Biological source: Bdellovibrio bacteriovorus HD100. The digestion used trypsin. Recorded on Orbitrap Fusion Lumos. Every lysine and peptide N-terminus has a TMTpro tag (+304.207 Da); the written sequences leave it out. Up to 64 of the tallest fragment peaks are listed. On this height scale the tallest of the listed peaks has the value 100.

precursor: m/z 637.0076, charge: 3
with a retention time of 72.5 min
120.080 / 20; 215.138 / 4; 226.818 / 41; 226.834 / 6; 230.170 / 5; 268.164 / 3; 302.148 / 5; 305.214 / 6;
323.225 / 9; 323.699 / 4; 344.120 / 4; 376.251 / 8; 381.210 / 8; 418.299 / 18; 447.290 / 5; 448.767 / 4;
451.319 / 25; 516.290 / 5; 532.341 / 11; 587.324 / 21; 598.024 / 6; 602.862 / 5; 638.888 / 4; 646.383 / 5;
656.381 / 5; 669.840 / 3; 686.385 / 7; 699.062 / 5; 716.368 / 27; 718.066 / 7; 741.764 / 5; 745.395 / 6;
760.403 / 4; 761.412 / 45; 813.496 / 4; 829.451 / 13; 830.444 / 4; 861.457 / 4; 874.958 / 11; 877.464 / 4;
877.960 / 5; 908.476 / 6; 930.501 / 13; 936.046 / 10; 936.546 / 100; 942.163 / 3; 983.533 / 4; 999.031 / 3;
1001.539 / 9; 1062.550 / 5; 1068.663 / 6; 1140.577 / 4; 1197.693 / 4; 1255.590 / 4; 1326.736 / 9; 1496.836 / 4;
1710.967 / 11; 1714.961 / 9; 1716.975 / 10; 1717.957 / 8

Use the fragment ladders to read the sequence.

A neutral mass of 1908.001 Da follows from the precursor at m/z 637.0076 with charge 3+.

y ladder, read from the C-terminal end, beginning with water plus a proton (19.018):
y? 516.290: +497.272 = an unread stretch
y? 587.324: +71.034 = A
y? 716.368: +129.044 = E
y? 829.451: +113.083 = L/I
y? 930.501: +101.050 = T
y? 1001.539: +71.038 = A
Last y ion to MH+: 907.47 = an unread stretch

b series, N-terminal residue first, counted from a proton (1.007):
b1 418.299: +417.292 = L/I with the terminal +304.21
b2 532.341: +114.042 = N
b3 646.383: +114.042 = N
b4 761.412: +115.029 = D
b5 908.476: +147.064 = F

Together the steps give LNNDFATLEA<497.272>, with each open stretch written as its mass. L stands for leucine or isoleucine, which have the same mass.

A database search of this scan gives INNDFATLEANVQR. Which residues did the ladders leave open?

- NVQR: calculated 497.271, observed 497.272
The peptide's calculated mass is 1908.003 Da.

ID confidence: 99%
Assigned peaks: immonium F = 120.08; cleaved tag = 305.21; internal-NND = 344.12; b1 = 418.30; y4 = 516.29; b2 = 532.34; y5 = 587.32; b3 = 646.38; y6 = 716.37; b4 = 761.41; y7 = 829.45; b5 = 908.48; y8 = 930.50; y9-H2O = 983.53; y9 = 1001.54; b7-H2O = 1062.55